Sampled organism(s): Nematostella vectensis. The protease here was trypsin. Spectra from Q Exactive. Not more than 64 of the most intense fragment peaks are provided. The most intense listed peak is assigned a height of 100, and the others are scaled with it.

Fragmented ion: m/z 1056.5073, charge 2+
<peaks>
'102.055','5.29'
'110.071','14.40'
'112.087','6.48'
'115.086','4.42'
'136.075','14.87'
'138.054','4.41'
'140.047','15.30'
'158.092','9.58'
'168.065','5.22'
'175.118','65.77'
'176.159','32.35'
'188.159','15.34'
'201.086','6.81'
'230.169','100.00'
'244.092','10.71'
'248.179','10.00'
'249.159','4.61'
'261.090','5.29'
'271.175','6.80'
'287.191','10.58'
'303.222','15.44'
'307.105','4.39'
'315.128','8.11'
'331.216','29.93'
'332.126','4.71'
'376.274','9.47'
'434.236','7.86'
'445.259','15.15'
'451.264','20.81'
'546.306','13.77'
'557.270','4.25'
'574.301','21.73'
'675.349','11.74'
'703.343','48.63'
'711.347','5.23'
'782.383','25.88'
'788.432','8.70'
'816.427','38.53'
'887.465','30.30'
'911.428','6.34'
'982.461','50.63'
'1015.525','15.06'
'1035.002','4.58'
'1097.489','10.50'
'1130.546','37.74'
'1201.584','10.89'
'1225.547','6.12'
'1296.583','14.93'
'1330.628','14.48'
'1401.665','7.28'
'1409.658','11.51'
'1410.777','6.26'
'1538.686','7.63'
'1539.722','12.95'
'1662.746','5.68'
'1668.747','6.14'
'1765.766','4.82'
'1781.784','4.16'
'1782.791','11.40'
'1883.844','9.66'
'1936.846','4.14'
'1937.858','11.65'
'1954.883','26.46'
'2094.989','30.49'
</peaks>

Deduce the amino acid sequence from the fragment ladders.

Converting the precursor at m/z 1056.5073 (2+) to neutral mass gives 2111.000 Da.

Stepping through the y ions from the C-terminus, beginning from water plus a proton (19.018):
y1 175.118: +156.100 = R
y3 451.264: +276.146 = possibly L/I + Y (order not shown)
y5 711.347: +260.083 = possibly E + M (order not shown)
y6 782.383: +71.036 = A
y7 911.428: +129.045 = E
y8 982.461: +71.033 = A
y9 1097.489: +115.028 = D
y10 1225.547: +128.058 = Q
y11 1296.583: +71.036 = A
y12 1409.658: +113.075 = L/I
y(n) 1781.784: +372.126 = a gap, not read here
Last y -> MH+ (whole peptide): 330.22 = T with the terminal +229.16

From a start of one proton (1.007), the b ions read from the N-terminal end:
b1 331.216: +330.209 = T with the terminal +229.16
b2 445.259: +114.043 = N
b3 574.301: +129.042 = E
b4 703.343: +129.042 = E
b5 816.427: +113.084 = L/I
b6 887.465: +71.038 = A
b7 1015.525: +128.060 = Q
b8 1130.546: +115.021 = D
b9 1201.584: +71.038 = A
b10 1330.628: +129.044 = E
b11 1401.665: +71.037 = A

Together the steps give (+229.16)-TNEELAQDAEA[260.083][276.146]R, with each open stretch written as its mass. Read L as L or I.

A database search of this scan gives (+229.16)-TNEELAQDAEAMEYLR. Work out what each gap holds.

260.083 Da is ME, whose residues add up to 260.083.
276.146 Da is YL, whose residues add up to 276.147.
Calculated mass 2111.004 Da; observed 2111.000 Da.

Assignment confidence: 99%
Assignments: 175.12: y1 | 451.26: y3 | 711.35: y5 | 782.38: y6 | 911.43: y7 | 982.46: y8 | 1097.49: y9 | 1225.55: y10 | 1296.58: y11 | 1409.66: y12 | 1781.78: y15 | 331.22: b1 | 445.26: b2 | 574.30: b3 | 703.34: b4 | 816.43: b5 | 887.47: b6 | 1015.53: b7 | 1130.55: b8 | 1201.58: b9 | 1330.63: b10 | 1401.67: b11 | 158.09: y1-NH3 | 271.18: y2-NH3 | 434.24: y3-NH3 | 557.27: b3-NH3 | 303.22: a1 | 546.31: a3 | 675.35: a4 | 788.43: a5 | 201.09: internal AE | 244.09: internal NE | 261.09: internal ME | 315.13: internal AQD | 332.13: internal EAM | 102.06: immonium E | 112.09: immonium R-NH3 | 136.08: immonium Y | 230.17: intact tag